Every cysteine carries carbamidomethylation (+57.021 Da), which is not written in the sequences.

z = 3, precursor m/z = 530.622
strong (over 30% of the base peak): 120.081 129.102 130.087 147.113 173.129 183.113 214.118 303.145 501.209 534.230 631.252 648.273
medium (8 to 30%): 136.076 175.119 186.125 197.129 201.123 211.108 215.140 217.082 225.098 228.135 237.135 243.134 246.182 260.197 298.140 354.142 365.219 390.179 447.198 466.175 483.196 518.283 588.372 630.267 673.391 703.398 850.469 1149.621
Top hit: GGVVQGEIFDVDKVK
P(correct): 99%
PTMs: none | Chemical formula: C71H116N18O23 | Theoretical neutral mass: 1588.8461 Da | Share of listed intensity explained: 34% | Bond coverage: 7 of 14 | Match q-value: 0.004 | Measured neutral mass: 1588.844 Da
Marked peaks:
ion	m/z
imm(F)	120.081
y1-H2O	129.102
y1-NH3	130.087
y1	147.113
a3	186.125
b3	214.118
y2	246.182
y5	588.372
y6	703.398
y7	850.469
y10	1149.621

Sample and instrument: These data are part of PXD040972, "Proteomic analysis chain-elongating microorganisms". Cell pellets lysed by bead beating in TEAB/NaDOC/B-PER, TCA precipitation, reduction, alkylation, trypsin digestion, HLB SPE; nanoLC C18 (EASY-nLC 1200) with Q Exactive Plus Orbitrap, DDA top 10, label-free quantification. Experimental condition: organism: Clostridium kluyveri-dominated enrichment culture; material: cell pellet; medium: mineral medium. Cleavage enzyme: trypsin. Fragmented by HCD.